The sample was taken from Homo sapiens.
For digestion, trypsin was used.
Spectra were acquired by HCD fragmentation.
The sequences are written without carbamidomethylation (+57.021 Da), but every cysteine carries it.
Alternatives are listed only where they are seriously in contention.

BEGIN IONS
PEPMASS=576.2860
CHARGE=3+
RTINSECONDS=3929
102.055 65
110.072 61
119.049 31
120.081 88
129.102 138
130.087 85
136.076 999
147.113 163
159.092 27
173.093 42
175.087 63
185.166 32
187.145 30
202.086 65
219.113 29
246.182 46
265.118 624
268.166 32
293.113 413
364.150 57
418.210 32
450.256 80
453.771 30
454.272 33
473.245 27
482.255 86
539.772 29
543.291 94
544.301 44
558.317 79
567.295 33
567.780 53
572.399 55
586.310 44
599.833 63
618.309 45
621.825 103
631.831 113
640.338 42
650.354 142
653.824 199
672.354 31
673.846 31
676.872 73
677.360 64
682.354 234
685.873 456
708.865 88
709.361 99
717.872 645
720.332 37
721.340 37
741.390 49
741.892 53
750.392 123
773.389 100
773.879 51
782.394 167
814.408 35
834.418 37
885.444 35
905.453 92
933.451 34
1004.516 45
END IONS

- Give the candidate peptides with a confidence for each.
  1. YEATIADM(+15.99)EDRLRK	very high

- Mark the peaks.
  147.113 y1, 572.399 y4, 482.255 y7++, 539.772 y8++, 631.831 y10++, 682.354 y11++, 717.872 y12++, 782.394 y13++, 293.113 b2, 364.150 b3, 129.102 y1-H2O, 130.087 y1-NH3, 450.256 y7-CH4SO++, 599.833 y10-CH4SO++, 650.354 y11-CH4SO++, 673.846 y11-NH3++, 685.873 y12-CH4SO++, 708.865 y12-H2O++, 709.361 y12-NH3++, 750.392 y13-CH4SO++, 773.389 y13-H2O++, 773.879 y13-NH3++, 265.118 a2, 173.093 internal AT, 102.055 immonium E, 136.076 immonium Y

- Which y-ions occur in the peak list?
  y1, y4, y7, y8, y10, y11, y12 and y13.

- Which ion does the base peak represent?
  You are looking at immonium Y at m/z 136.076, which corresponds to the immonium ion of tyrosine.